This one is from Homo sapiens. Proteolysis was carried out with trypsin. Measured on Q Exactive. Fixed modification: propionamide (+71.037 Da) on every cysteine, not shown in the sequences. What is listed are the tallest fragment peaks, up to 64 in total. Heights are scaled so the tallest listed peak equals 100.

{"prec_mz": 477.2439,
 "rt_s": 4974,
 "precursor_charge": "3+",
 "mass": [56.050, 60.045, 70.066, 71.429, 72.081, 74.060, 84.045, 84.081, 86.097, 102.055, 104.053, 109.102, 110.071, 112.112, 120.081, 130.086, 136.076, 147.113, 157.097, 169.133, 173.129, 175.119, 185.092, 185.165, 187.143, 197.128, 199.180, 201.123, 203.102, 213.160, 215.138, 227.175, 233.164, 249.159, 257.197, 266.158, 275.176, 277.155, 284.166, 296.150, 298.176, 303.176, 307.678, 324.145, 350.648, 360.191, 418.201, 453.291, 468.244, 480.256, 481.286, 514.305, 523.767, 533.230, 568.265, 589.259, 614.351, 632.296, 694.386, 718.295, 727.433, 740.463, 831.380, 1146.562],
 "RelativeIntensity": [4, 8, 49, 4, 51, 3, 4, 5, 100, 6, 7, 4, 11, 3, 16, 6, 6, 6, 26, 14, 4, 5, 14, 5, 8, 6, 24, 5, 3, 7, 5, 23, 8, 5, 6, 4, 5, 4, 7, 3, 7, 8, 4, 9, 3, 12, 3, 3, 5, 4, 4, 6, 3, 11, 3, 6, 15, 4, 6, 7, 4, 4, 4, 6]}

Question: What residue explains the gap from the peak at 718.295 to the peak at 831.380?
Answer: The gap is 113.085, which matches leucine or isoleucine (L/I), residue mass 113.084.

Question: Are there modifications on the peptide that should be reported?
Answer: No, none.

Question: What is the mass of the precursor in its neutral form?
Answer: M = (m/z − 1.00728) × 3 = 1428.710 Da.

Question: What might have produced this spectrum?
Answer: SPVTTLLECMHK - very strong

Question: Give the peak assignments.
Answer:
ion	m/z
a1	60.05
imm. P	70.07
imm. V	72.08
y1^2	74.06
imm. E-H2O	84.05
imm. K-NH3	84.08
imm. L/I	86.10
imm. E	102.06
imm. M	104.05
imm. H	110.07
y1-NH3	130.09
y1	147.11
a2	157.10
int PV-CO	169.13
int VT-CO	173.13
b2	185.09
int TL-CO	187.14
int PV	197.13
int LL-CO	199.18
int VT	201.12
int TT	203.10
int TL	215.14
int LL	227.18
b3	284.17
int PVT	298.18
y5-H2O^2	350.65
b5-H2O	468.24
y4	589.26
y5	718.30
y6	831.38
b10	1146.56

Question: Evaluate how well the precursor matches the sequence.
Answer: The calculated value is m/z 477.2441, and the resulting error is -0.4 ppm.

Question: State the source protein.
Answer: Double-stranded RNA-specific adenosine deaminase (ADAR, P55265), residues 614 to 625.